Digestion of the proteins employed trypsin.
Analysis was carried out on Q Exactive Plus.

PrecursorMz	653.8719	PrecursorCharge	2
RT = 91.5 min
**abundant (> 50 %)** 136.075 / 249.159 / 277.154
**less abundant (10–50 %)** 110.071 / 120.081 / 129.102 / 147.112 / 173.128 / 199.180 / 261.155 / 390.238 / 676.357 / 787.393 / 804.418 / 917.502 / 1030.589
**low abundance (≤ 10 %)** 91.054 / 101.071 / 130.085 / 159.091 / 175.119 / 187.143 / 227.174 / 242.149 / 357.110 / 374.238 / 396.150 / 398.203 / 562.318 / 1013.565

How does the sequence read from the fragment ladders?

Neutral mass 1305.729 Da (precursor m/z 653.8719, 2+).

y series, reading in from the C-terminus, initial value water plus a proton (19.018):
y1 147.112: +128.094 = K
y2 261.155: +114.043 = N
y3 374.238: +113.083 = L/I
y5 562.318: +188.080 = a mass that would fit G + M, or S + T
y6 676.357: +114.039 = N
y7 804.418: +128.061 = Q
y8 917.502: +113.084 = L/I
y9 1030.589: +113.087 = L/I
Spacing between the final y ion and MH+: 276.15 = a mass that would fit L/I + Y

b ions read from the N-terminal end; the starting point is a proton (1.007):
b2 277.154: +276.147 = a mass that would fit L/I + Y
b3 390.238: +113.084 = L/I

These steps get as far as [gap 276.147]LLQN[gap 188.080]LNK, leaving the gaps open. L stands for leucine or isoleucine, which have the same mass.

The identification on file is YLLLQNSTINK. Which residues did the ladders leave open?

- YL: calculated 276.147, observed 276.147
- ST: calculated 188.080, observed 188.080
Peptide mass: 1305.729 Da (calculated).

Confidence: very strong, 99%
Annotated peaks:
immonium Q 101.071
y(1)-H2O 129.102
y(1)-NH3 130.085
immonium Y 136.075
y(1) 147.112
int(LL-CO) 199.180
int(LL) 227.174
int(LQ) 242.149
a(2) 249.159
y(2) 261.155
b(2) 277.154
y(3) 374.238
b(3) 390.238
y(5) 562.318
y(6) 676.357
y(7)-NH3 787.393
y(7) 804.418
y(8) 917.502
y(9)-NH3 1013.565
y(9) 1030.589